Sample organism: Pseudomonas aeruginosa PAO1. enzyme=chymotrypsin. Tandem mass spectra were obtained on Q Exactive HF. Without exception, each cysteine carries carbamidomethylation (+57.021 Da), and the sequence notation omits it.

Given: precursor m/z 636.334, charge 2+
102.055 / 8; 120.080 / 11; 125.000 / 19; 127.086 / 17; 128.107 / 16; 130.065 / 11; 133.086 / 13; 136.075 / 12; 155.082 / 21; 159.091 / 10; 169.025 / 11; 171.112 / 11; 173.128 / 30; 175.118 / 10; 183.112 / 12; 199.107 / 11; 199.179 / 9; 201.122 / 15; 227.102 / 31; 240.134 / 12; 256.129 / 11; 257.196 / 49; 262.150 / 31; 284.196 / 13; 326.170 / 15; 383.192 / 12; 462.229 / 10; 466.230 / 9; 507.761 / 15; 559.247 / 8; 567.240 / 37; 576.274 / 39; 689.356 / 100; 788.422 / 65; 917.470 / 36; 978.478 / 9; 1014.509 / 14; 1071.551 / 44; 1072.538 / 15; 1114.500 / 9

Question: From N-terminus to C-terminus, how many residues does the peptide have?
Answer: Number of residues: 12.

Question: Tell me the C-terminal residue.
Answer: Arginine (R)

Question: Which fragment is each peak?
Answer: 175.118: y1 +R, 262.150: y2 +S, 462.229: y4 +AE, 576.274: y5 +N, 689.356: y6 +I, 788.422: y7 +V, 917.470: y8 +E, 1014.509: y9 +P, 507.761: y9++, 201.122: b2 +VT, 559.247: y5-NH3, 183.112: b2-H2O, 240.134: b3-H2O, 466.230: b5-H2O, 173.128: a2, 127.086: internal-GP-CO, 155.082: internal-GP, 199.107: internal-PE-CO, 227.102: internal-PE, 256.129: internal-TGP, 326.170: internal-PEV, 383.192: internal-GPEV, 102.055: Imm-E

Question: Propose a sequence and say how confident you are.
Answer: VTGPEVINAESR
Estimated confidence: 99%
Close rivals: n/a